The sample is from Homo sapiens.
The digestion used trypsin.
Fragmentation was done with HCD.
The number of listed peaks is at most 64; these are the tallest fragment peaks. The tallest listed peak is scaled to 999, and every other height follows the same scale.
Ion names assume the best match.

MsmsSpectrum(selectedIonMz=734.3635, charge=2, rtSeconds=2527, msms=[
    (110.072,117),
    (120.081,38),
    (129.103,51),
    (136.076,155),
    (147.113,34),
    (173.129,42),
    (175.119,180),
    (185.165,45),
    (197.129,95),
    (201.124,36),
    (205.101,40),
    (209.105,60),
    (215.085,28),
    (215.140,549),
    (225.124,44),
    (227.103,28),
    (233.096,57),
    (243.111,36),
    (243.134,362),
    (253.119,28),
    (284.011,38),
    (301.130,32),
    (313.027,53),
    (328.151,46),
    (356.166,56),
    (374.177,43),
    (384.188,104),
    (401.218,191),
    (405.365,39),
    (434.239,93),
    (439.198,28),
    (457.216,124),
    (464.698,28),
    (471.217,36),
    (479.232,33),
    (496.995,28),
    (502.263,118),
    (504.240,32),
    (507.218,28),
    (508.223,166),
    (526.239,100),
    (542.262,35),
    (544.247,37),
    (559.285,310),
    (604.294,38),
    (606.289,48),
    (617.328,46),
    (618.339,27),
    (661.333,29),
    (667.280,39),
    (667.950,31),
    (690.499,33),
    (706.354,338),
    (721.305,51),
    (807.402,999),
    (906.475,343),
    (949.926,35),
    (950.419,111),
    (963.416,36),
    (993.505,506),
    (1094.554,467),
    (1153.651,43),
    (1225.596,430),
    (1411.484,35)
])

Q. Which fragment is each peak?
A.
- y1 +R, 175.119
- y3 +PE, 401.218
- y4 +T, 502.263
- y5 +G, 559.285
- y6 +F, 706.354
- y7 +T, 807.402
- y8 +V, 906.475
- y9 +S, 993.505
- y10 +T, 1094.554
- y11 +M, 1225.596
- b2 +EI, 243.134
- b3 +M, 374.177
- b6 +TSV, 661.333
- y3-NH3, 384.188
- y5-NH3, 542.262
- y11-H2O^2+, 604.294
- b2-H2O, 225.124
- b3-H2O, 356.166
- b4-H2O, 457.216
- b5-H2O, 544.247
- a2, 215.140
- int VT-CO, 173.129
- int VT, 201.124
- int MT-CO, 205.101
- int MT-H2O, 215.085
- int PE, 227.103
- int MT, 233.096
- int TPE, 328.151
- Imm-F, 120.081

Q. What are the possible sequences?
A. EIMTSVTFGTPER
Est. probability: 99%

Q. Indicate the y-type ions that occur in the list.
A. y1, y3, y4, y5, y6, y7, y8, y9, y10 and y11.

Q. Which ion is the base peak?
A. m/z 807.402 is identified as y7, representing the last 7 residues (TFGTPER), charge 1+.

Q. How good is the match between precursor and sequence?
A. Calculated m/z: 734.3610; error: +3.3 ppm.

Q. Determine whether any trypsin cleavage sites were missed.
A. Zero missed sites.